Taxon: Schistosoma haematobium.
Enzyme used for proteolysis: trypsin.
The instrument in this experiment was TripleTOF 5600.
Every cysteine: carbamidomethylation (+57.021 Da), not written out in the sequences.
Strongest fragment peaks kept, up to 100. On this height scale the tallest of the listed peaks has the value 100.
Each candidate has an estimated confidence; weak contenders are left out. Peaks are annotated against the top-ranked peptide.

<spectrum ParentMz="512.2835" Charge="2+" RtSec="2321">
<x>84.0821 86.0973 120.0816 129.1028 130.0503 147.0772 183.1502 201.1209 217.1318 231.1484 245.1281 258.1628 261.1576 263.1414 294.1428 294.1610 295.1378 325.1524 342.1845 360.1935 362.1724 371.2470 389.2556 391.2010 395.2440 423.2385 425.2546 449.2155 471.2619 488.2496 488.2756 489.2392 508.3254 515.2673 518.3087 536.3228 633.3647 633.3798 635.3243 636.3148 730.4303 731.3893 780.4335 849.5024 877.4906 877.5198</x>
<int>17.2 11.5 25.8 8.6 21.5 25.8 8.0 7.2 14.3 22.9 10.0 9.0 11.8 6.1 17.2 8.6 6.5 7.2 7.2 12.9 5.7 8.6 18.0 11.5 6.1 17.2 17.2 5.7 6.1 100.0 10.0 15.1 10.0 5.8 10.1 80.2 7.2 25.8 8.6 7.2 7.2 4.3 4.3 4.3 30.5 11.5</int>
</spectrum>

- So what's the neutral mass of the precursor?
  Multiplying (m/z − 1.00728) by 2 gives a neutral mass of 1022.552 Da.

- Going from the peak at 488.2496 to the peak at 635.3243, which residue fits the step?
  The gap amounts to 147.0747; the matching residue is phenylalanine (F) at residue mass 147.0684.

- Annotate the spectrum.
  488.2496 y4, 536.3228 b4, 877.4906 b7, 633.3798 b5, 120.0816 imm F, 147.0772 y1, 130.0503 y1-NH3, 389.2556 b3, 84.0821 imm K-NH3, 294.1428 y2, 217.1318 internal FP-CO, 86.0973 imm L/I, 391.2010 y3, 518.3087 b4-H2O, 245.1281 internal FP, 508.3254 a4, 258.1628 b2-H2O, 371.2470 b3-H2O, 635.3243 y5, 342.1845 internal FPP, 730.4303 b6, 731.3893 y6-NH3, 849.5024 a7

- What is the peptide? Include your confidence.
  * KFIFPPFQ [confident]

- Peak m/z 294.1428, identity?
  The signal at m/z 294.1428 is annotated y2: the last 2 residues (FQ), charge 1+.

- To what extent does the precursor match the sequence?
  m/z (calc) = 512.2867; error = -6.3 ppm.

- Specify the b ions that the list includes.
  b3, b4, b5, b6 and b7.

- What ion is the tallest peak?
  m/z 488.2496, ion y4, the last 4 residues (PPFQ), charge 1+.